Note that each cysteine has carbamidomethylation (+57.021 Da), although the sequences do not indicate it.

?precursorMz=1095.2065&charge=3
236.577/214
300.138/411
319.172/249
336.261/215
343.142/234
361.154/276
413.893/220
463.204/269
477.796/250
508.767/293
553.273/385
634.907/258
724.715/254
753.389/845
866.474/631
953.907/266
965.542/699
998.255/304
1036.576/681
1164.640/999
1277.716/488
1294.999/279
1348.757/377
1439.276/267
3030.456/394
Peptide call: MTQIMFETFNMPAMYVAIQAVLSLYASGR
Conf.: 0.75
Also possible: MTQIMFETFNMPAMFVSIQAVLSLYASGR (0.10)
Another sequence also explains some of the peaks.
Matched peaks under the best match: 300.138 internal-MPA, 319.172 y3, 343.142 b3-H2O, 361.154 b3, 463.204 internal-PAMY, 553.273 y5, 753.389 y7, 866.474 y8, 965.542 y9, 1036.576 y10, 1164.640 y11, 1277.716 y12, 1348.757 y13

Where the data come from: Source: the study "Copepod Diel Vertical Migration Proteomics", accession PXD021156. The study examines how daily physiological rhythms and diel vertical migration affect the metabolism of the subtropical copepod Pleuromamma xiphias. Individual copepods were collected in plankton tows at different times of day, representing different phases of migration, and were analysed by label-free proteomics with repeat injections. Sample details: organism: Pleuromamma xiphias; material: whole body (single copepod); setting: open ocean, subtropical Atlantic, plankton tow. Protease used: trypsin. Peptides were fragmented with HCD and the spectra were recorded on Q Exactive.